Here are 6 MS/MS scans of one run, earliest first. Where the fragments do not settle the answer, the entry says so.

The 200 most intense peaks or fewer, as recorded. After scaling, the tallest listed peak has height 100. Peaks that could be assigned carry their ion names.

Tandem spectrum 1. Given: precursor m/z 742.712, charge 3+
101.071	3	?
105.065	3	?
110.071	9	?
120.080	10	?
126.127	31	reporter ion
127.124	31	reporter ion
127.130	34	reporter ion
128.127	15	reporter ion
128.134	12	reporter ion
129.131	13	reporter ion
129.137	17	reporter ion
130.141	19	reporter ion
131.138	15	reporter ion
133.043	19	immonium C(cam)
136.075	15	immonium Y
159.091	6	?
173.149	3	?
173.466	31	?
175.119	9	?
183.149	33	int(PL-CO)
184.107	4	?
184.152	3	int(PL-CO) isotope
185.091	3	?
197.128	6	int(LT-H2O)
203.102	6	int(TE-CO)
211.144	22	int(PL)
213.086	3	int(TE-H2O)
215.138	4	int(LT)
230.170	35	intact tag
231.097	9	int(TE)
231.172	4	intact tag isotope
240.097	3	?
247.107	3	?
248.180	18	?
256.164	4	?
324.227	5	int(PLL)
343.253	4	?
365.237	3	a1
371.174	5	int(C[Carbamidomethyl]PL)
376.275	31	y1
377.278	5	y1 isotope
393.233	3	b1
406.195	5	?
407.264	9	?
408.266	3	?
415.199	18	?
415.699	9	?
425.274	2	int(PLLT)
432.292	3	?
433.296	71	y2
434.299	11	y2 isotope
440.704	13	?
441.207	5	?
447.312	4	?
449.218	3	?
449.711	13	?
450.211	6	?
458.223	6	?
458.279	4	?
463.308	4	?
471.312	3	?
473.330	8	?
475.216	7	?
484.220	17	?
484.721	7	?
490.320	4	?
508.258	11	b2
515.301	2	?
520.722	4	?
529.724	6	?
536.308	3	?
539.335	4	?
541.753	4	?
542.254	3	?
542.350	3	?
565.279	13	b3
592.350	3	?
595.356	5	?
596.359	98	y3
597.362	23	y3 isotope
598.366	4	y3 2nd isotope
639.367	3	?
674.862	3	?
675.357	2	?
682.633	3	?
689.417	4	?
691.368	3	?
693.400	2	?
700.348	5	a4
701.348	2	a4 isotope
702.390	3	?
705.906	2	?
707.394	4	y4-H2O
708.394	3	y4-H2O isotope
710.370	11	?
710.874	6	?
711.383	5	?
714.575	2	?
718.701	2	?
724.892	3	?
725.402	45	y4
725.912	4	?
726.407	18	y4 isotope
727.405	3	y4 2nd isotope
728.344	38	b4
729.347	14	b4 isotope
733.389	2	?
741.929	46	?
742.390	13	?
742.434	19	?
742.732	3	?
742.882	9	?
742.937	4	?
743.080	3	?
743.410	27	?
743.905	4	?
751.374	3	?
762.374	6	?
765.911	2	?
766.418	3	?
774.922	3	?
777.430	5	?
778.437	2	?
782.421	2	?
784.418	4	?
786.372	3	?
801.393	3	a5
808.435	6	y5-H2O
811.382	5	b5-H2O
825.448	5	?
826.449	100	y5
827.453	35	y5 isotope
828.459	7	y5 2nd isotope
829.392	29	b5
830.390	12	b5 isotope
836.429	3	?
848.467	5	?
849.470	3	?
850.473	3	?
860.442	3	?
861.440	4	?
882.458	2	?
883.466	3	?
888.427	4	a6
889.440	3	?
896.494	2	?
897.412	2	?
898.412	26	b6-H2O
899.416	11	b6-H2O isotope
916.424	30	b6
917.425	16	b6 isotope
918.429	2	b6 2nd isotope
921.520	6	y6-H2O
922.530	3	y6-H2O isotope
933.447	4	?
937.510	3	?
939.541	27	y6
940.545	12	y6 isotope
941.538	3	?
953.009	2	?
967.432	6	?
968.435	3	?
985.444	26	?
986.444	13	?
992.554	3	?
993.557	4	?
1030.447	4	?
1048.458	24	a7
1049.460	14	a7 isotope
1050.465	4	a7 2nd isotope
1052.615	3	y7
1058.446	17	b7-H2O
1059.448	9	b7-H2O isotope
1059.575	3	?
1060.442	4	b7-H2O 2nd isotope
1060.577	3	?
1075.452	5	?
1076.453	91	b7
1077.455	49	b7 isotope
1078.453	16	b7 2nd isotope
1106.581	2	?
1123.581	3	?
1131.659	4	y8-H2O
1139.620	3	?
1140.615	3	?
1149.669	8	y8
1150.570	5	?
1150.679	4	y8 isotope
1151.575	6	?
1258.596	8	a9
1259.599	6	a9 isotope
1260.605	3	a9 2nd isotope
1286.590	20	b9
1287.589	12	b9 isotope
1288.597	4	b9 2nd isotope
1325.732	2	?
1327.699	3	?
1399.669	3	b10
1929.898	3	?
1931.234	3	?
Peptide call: [TMT6plex]-YDGYTSC[Carbamidomethyl]PLLTEYGK[TMT6plex] via the M+1 peak [very high]
Mods: a TMT 6/10/11-plex tag on the N-terminus, carbamidomethylation on C7 and a TMT 6/10/11-plex tag on K15; Molecular formula: C95[13C]8H155N19[15N]2O31S; Intensity explained: 67%; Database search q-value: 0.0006; Protein's organism: Chaetomium thermophilum

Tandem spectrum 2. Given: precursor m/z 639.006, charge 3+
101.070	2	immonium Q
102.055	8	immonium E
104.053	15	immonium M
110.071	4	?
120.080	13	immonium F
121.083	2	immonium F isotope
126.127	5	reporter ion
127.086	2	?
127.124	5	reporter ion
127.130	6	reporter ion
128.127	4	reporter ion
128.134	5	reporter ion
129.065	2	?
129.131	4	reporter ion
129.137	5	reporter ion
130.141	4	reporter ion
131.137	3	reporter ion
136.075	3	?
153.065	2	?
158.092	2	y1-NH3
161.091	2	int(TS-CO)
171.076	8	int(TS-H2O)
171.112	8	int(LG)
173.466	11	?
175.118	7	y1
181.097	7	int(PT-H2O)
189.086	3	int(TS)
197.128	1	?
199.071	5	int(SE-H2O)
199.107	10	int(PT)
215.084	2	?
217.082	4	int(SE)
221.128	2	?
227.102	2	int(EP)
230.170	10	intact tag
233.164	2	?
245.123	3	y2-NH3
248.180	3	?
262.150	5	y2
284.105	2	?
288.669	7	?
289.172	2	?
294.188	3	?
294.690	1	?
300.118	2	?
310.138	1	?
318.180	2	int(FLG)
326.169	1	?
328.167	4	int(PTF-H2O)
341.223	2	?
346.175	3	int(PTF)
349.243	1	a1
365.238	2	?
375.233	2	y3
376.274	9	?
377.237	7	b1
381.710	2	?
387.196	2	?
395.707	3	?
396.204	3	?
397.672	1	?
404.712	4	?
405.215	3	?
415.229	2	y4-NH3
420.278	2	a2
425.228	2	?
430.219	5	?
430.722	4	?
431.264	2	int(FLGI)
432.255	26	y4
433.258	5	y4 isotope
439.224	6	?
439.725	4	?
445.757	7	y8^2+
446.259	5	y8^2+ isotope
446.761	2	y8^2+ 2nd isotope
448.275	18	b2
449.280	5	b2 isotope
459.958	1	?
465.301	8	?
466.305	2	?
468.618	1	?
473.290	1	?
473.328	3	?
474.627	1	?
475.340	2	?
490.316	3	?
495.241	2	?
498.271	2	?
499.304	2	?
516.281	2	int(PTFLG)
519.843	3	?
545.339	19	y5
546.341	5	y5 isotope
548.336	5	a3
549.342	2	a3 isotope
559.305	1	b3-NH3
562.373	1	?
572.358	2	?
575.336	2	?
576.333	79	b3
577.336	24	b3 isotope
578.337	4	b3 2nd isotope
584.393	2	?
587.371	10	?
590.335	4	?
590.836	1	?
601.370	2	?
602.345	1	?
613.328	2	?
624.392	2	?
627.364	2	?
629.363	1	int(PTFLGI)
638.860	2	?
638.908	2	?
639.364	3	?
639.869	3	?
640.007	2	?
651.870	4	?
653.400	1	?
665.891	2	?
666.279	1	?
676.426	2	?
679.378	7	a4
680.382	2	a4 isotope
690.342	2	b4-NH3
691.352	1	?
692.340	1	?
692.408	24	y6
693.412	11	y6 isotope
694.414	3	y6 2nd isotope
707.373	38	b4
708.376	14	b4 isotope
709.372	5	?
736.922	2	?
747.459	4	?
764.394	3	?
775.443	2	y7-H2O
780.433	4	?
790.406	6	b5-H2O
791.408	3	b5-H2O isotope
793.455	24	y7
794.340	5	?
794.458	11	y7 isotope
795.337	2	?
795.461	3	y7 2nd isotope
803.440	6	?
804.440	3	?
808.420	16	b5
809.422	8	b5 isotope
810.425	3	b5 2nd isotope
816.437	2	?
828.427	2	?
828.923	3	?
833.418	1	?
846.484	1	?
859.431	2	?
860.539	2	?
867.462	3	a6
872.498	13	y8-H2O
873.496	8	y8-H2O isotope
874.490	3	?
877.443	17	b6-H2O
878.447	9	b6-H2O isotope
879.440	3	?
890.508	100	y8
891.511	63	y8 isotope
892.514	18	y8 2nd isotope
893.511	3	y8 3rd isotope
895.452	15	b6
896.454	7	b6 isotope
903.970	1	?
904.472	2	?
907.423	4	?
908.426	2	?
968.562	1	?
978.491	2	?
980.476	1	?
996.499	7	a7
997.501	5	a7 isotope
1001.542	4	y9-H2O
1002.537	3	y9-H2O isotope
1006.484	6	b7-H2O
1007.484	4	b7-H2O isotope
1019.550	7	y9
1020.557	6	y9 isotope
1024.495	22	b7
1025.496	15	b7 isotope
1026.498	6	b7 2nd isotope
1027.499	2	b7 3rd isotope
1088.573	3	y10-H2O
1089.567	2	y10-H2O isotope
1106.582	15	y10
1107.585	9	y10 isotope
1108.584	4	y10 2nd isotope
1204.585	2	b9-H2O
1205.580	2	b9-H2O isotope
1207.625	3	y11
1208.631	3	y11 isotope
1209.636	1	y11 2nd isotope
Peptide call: [TMT6plex]-FAQMTSEPTFLGISR via the M+1 peak [very high]
Mods: a TMT 6/10/11-plex tag on the N-terminus; Molecular formula: C83[13C]4H137N20[15N]O25S; Intensity explained: 79%; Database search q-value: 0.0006; Protein's organism: Chaetomium thermophilum

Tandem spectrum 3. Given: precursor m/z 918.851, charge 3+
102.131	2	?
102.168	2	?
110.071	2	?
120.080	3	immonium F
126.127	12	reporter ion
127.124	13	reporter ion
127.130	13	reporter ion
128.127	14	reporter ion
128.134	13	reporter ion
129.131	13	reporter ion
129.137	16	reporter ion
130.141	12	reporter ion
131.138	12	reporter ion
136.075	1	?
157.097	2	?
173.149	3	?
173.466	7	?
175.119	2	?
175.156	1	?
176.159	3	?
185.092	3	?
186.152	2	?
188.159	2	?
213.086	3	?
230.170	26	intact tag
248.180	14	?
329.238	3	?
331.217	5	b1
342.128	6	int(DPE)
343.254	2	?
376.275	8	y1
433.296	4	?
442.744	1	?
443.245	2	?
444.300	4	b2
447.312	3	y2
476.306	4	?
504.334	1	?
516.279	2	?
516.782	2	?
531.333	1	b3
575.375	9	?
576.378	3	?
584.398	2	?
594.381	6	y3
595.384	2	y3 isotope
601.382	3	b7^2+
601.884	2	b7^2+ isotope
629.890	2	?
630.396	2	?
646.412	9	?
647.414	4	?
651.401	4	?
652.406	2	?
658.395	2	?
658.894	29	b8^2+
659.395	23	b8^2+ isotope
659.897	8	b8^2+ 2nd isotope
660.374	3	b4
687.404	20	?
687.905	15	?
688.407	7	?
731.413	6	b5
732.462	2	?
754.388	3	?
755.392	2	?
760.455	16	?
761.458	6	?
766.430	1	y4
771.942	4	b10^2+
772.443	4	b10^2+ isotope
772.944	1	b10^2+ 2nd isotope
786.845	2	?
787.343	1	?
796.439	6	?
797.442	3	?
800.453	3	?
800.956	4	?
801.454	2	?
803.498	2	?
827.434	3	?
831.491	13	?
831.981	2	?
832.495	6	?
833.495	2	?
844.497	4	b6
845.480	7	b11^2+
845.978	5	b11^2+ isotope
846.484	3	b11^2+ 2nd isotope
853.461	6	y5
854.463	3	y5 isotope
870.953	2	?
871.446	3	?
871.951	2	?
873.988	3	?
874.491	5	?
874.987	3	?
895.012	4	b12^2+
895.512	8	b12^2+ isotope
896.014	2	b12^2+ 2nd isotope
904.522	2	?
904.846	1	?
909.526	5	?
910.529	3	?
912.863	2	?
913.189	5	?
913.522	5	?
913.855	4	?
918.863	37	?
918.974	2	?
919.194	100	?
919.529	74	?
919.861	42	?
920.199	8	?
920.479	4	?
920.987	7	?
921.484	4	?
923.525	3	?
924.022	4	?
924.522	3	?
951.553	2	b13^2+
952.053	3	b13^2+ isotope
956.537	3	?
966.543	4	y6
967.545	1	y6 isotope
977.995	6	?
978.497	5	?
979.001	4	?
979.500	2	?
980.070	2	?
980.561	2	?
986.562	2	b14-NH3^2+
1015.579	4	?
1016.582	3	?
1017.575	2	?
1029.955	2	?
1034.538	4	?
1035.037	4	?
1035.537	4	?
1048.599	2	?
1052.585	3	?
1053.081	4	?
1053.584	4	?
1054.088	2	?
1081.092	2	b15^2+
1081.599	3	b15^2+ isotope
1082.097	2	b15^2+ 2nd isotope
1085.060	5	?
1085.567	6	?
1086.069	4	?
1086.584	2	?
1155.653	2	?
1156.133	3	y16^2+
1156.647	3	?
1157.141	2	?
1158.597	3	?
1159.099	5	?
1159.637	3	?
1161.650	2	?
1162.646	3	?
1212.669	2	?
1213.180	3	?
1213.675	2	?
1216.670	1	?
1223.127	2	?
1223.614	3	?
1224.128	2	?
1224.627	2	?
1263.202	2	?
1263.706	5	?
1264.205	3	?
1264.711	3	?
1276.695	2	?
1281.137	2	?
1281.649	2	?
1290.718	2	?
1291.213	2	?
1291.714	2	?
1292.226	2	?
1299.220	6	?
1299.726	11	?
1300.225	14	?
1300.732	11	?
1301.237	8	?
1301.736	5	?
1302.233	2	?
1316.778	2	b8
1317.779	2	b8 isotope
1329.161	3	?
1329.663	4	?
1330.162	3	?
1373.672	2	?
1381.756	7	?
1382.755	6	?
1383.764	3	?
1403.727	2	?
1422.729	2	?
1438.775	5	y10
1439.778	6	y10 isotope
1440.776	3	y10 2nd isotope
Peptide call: [TMT6plex]-TISEAIK[TMT6plex]DPEFVISD[Carbamidomethyl]FAK[TMT6plex] [low] or [TMT6plex]-TISEAIK[TMT6plex]DPE[Carbamidomethyl]FVISDFAK[TMT6plex] [very low]
Localization is not certain.

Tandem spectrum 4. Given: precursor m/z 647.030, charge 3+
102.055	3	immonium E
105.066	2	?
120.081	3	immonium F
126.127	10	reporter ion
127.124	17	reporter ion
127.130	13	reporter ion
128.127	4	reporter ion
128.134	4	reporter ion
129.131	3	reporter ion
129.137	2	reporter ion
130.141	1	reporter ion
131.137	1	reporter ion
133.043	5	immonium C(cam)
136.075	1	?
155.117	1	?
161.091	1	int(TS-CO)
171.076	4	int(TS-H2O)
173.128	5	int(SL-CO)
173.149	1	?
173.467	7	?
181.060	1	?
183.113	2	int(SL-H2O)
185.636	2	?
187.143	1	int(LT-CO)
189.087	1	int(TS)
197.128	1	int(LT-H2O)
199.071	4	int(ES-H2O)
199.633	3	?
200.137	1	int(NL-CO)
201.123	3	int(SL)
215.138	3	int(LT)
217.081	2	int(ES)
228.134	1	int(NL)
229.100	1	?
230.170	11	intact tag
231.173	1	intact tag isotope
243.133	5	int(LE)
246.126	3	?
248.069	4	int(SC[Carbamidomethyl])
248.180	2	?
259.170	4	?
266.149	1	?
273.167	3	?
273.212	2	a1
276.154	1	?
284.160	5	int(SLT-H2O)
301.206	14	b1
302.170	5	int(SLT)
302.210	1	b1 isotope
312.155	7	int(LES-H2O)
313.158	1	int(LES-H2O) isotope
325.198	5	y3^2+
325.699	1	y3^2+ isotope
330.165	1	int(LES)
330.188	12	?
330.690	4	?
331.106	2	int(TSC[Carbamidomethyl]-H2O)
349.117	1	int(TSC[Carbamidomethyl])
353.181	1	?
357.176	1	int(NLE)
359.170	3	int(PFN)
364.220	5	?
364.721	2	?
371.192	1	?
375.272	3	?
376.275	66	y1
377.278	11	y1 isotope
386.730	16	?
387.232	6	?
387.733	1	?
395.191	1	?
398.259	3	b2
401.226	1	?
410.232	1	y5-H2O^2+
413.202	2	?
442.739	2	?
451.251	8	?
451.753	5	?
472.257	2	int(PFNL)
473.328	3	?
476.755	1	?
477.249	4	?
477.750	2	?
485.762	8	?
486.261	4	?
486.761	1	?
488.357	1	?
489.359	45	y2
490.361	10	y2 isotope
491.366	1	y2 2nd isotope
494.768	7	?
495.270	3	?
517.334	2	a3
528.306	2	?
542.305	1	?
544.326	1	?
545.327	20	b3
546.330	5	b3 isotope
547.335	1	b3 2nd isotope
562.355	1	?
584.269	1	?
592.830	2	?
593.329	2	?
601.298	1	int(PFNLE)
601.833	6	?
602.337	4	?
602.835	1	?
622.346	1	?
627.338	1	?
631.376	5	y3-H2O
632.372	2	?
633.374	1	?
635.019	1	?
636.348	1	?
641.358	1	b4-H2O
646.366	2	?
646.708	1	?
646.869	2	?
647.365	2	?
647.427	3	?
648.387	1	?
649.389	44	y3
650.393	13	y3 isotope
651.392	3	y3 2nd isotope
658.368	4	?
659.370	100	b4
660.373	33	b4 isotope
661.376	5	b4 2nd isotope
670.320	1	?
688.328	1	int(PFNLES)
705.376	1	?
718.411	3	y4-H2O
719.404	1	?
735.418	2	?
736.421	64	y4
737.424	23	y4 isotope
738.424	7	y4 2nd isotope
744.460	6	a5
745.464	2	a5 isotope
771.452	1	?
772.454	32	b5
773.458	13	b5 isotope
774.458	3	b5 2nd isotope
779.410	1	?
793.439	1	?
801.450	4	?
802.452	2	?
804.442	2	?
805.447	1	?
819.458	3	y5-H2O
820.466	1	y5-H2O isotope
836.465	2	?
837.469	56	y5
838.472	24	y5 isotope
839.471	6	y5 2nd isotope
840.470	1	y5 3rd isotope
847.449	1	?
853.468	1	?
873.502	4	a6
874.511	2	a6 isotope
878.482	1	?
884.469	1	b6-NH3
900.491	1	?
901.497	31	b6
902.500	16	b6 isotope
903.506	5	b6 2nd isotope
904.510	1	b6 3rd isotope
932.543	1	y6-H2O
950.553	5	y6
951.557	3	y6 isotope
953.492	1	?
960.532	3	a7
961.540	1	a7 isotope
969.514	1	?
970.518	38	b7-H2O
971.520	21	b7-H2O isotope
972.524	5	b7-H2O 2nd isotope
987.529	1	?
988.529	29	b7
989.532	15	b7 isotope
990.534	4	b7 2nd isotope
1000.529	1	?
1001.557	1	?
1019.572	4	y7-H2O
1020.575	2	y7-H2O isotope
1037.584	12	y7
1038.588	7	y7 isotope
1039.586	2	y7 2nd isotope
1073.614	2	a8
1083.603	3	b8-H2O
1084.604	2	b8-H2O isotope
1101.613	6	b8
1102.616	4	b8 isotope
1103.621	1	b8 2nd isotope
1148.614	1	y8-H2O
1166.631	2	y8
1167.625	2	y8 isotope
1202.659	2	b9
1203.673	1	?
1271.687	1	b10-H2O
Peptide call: [TMT6plex]-APFNLESLTSC[Carbamidomethyl]IK[TMT6plex] via the M+1 peak [very high]
Mods: a TMT 6/10/11-plex tag on the N-terminus, carbamidomethylation on C11 and a TMT 6/10/11-plex tag on K13; Molecular formula: C81[13C]8H146N18[15N]2O25S; Intensity explained: 83%; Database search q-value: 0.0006; Protein's organism: Chaetomium thermophilum

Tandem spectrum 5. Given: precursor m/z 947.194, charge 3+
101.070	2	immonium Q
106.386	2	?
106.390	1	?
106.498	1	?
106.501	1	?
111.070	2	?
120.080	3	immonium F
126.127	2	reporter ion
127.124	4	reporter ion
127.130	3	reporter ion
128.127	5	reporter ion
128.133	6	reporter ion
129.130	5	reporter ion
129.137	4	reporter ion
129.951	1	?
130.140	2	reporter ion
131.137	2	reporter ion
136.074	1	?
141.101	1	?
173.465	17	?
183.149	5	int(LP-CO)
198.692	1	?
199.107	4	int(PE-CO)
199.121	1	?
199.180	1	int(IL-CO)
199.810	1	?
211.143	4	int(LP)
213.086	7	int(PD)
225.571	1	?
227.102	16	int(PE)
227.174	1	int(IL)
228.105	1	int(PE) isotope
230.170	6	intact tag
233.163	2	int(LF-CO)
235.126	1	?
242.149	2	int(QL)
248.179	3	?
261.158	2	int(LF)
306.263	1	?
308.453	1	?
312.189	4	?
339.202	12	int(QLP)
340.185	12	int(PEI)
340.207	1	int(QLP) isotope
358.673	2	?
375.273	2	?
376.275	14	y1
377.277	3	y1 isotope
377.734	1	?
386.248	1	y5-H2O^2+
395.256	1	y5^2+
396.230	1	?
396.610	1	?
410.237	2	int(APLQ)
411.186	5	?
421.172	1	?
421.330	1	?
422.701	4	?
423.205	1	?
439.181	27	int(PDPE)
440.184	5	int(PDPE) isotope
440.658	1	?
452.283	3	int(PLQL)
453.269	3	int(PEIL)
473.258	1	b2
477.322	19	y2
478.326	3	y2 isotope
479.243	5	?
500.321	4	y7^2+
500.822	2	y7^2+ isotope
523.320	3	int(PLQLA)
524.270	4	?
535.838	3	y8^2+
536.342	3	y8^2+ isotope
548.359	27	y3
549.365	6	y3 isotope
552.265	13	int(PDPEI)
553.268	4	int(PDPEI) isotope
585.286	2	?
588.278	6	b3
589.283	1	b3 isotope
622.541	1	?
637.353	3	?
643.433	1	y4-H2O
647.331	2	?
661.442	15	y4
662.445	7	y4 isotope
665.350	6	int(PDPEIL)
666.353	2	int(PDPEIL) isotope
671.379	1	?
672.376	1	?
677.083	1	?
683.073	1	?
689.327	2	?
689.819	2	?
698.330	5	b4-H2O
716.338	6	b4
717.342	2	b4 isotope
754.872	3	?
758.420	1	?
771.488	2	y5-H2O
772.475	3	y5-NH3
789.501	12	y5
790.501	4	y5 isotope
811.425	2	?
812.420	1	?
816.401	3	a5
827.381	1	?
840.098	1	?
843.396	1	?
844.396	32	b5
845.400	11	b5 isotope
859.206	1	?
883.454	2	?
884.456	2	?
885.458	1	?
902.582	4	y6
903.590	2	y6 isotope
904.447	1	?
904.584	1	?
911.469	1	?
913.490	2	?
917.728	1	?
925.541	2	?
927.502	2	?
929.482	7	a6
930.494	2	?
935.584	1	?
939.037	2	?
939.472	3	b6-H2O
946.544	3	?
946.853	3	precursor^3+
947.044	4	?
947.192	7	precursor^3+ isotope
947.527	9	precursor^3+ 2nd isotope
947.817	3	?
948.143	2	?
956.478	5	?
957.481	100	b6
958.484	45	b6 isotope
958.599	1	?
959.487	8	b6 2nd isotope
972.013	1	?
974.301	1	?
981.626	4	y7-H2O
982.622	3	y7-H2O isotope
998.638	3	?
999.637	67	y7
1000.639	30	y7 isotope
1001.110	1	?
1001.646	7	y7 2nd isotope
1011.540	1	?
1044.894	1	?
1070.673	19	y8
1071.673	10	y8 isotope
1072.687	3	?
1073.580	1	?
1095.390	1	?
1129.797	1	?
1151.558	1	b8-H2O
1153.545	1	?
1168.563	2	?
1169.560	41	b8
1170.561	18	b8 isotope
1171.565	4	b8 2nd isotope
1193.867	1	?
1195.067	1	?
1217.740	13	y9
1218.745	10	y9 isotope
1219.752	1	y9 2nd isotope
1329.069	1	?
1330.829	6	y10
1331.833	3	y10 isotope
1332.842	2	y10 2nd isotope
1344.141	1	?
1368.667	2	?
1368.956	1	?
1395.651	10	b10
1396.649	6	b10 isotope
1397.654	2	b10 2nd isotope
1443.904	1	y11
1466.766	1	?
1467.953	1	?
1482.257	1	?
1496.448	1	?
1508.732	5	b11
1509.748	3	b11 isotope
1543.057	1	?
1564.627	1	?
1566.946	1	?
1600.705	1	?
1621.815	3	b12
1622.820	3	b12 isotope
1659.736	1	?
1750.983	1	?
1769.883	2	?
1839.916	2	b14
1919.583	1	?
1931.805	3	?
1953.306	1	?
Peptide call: [TMT6plex]-ENDQQLPDPEILFAPLQLATK[TMT6plex] via the M+1 peak [very high]
Mods: a TMT 6/10/11-plex tag on the N-terminus and a TMT 6/10/11-plex tag on K21; Molecular formula: C123[13C]8H210N28[15N]2O39; Intensity explained: 82%; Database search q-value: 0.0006; Protein's organism: Chaetomium thermophilum

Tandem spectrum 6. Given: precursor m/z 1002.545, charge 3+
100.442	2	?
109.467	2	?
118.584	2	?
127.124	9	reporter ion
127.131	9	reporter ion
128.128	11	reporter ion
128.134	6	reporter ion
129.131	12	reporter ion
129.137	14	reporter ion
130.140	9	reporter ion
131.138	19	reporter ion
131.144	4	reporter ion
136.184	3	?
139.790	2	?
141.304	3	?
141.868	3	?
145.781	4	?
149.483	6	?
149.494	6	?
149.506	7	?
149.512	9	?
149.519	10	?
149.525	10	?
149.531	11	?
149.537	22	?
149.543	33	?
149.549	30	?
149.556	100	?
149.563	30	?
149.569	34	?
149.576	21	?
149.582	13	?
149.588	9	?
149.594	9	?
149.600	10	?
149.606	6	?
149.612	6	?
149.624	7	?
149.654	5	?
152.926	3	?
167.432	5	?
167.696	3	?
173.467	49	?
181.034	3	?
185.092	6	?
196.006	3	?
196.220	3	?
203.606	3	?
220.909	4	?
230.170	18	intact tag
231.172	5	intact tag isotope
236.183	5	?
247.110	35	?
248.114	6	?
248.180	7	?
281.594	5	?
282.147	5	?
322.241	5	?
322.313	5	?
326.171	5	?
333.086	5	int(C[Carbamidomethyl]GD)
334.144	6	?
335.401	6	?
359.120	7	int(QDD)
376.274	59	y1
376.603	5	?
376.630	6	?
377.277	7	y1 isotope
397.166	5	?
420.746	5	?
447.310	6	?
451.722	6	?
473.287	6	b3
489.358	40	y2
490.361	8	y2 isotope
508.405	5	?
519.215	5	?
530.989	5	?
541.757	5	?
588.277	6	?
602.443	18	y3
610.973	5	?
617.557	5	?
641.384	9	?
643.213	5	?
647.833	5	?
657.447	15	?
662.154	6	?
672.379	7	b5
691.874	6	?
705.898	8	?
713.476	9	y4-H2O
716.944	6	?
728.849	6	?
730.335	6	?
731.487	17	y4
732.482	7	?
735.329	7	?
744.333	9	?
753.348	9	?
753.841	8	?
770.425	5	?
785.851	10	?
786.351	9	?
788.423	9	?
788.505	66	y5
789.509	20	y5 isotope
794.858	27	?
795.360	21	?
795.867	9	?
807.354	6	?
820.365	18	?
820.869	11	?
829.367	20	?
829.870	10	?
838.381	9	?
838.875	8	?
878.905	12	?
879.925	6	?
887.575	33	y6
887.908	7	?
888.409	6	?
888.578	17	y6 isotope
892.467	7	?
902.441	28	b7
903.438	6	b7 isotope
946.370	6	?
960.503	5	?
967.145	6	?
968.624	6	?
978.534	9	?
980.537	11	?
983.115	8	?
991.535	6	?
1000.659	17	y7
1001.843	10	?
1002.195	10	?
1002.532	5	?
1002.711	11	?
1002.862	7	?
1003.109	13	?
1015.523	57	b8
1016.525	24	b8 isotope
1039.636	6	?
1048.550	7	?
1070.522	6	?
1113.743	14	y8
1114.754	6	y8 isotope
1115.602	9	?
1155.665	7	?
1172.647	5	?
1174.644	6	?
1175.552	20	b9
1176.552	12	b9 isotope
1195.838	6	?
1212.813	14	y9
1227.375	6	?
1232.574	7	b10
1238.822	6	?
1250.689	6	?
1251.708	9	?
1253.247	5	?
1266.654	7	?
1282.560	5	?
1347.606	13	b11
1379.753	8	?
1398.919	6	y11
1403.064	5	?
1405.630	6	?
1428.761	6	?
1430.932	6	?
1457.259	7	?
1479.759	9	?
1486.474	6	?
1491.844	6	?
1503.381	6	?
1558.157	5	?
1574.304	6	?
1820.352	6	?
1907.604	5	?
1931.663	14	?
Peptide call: [TMT6plex]-AATAQDDIC[Carbamidomethyl]GDGTTSVVLLVGELLK[TMT6plex] via the M+1 peak [very high]
Mods: a TMT 6/10/11-plex tag on the N-terminus, carbamidomethylation on C9 and a TMT 6/10/11-plex tag on K25; Molecular formula: C124[13C]8H224N30[15N]2O44S; Intensity explained: 34%; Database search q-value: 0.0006; Protein's organism: Chaetomium thermophilum

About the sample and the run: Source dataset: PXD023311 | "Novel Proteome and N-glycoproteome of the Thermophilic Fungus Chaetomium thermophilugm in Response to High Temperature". Species sampled: Thermochaetoides thermophila. Experimental condition: strain: CGMCC 3.17990; material: mycelium; medium: CCM medium; time: 3 days growth; temperature: 30, 50 and 55 °C mixed in one TMT set; fraction: 3. The digesting enzyme was trypsin. MS instrument: Q Exactive Plus | fragmentation: HCD.